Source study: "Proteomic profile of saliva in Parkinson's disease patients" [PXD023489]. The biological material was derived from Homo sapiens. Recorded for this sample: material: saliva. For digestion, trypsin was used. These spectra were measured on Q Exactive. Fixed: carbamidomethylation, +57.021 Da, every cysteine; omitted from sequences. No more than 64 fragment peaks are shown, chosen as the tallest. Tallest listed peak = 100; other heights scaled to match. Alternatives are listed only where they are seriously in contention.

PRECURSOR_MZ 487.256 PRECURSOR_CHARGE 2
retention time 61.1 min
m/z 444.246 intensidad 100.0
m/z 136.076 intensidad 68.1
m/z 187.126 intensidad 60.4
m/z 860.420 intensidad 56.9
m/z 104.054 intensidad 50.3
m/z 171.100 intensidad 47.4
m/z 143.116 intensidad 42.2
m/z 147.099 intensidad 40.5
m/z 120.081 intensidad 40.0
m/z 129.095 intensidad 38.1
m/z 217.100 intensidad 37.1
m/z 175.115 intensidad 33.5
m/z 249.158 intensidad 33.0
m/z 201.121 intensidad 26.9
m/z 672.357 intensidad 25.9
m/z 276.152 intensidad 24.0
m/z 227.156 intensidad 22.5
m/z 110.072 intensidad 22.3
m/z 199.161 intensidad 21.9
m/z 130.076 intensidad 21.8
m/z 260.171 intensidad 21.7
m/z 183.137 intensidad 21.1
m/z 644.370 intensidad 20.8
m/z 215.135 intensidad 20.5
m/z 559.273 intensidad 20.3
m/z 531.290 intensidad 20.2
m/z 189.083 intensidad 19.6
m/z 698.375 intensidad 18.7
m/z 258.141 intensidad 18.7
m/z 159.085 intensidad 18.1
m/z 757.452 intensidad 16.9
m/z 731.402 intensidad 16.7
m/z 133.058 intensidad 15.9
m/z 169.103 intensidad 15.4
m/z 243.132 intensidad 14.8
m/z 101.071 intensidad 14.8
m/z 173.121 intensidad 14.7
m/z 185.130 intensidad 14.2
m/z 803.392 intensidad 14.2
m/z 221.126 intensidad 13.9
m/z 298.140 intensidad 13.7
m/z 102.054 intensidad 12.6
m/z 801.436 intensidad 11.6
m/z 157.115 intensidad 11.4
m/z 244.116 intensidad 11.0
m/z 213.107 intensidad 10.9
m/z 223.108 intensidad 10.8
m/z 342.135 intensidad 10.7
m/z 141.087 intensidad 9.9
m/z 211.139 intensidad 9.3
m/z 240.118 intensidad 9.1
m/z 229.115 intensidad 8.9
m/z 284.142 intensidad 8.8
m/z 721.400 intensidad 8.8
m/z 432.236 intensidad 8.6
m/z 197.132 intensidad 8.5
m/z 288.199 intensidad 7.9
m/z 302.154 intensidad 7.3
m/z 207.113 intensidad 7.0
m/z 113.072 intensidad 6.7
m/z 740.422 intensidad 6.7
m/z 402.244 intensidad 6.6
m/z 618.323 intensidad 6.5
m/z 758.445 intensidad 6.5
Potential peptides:
- LGMLDPAEK | 0.99
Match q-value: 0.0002
Organism: Homo sapiens
Neutral mass: 972.497 Da
Stretches of unproven order: P6-A7, E8-K9
Interpreted peaks: 102.054 (imm. E) | 104.054 (imm. M) | 143.116 (a2) | 276.152 (y2) | 284.142 (b3-H2O) | 298.140 (internal PAE) | 302.154 (b3) | 444.246 (y4) | 559.273 (y5) | 672.357 (y6) | 803.392 (y7) | 860.420 (y8)